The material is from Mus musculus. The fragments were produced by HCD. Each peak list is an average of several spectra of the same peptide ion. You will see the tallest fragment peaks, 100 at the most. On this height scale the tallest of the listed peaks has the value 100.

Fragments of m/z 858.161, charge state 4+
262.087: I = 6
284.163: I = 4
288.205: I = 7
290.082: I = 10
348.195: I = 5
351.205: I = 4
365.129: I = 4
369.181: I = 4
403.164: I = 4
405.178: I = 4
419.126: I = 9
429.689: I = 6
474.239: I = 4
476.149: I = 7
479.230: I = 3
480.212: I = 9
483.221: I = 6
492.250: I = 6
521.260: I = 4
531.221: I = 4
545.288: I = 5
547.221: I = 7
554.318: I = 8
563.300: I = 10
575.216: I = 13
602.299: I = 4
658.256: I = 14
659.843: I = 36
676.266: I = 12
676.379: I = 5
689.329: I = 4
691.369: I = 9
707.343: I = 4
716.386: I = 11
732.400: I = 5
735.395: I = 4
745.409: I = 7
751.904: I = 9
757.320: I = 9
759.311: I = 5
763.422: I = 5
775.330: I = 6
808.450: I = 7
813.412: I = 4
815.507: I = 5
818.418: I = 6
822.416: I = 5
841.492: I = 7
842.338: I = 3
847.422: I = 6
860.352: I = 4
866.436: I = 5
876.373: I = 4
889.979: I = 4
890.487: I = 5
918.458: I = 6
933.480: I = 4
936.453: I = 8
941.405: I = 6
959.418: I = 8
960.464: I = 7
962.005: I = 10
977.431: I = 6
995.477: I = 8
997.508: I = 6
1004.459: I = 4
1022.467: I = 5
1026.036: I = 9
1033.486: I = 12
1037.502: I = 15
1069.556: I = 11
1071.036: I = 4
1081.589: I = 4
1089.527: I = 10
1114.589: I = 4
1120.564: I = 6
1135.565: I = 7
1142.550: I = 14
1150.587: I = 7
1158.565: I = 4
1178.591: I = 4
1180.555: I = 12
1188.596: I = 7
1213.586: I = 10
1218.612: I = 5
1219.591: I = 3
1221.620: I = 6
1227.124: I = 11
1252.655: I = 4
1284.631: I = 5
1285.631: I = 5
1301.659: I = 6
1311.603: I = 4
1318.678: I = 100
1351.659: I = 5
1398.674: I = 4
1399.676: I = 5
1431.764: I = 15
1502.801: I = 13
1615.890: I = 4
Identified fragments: 262.087 -> a_2, 288.205 -> y_2, 290.082 -> b_2, 348.195 -> YLA internal, 403.164 -> PSMS internal, 419.126 -> b_3, 476.149 -> b_4, 531.221 -> PSMSGA internal, 547.221 -> a_5, 575.216 -> b_5, 658.256 -> b_6-H2O, 659.843 -> y_11++, 676.266 -> b_6, 691.369 -> y_5, 716.386 -> y_12++, 751.904 -> y_13++, 757.320 -> b_7-H2O, 775.330 -> b_7, 808.450 -> y_14++, 818.418 -> y_23+++, 822.416 -> y_6, 889.979 -> y_15++, 890.487 -> y_15++ 13C, 936.453 -> y_7, 959.418 -> b_9-H2O, 962.005 -> y_17++, 977.431 -> b_9, 1026.036 -> y_19++, 1037.502 -> y_8, 1069.556 -> y_20++, 1150.587 -> y_9, 1178.591 -> y_22++, 1218.612 -> y_23-NH3++, 1221.620 -> y_10, 1227.124 -> y_23++, 1301.659 -> y_11-NH3, 1318.678 -> y_11, 1431.764 -> y_12, 1502.801 -> y_13, 1615.890 -> y_14
Assignment: C[Carbamidomethyl]EEGVTVTTPSMSGAGSYLALPALTNMHHELR
Estimated confidence: confident
Lower-ranked matches: nothing close
Formula: C145H233N41O49S3
Theoretical neutral mass: 3428.6163 Da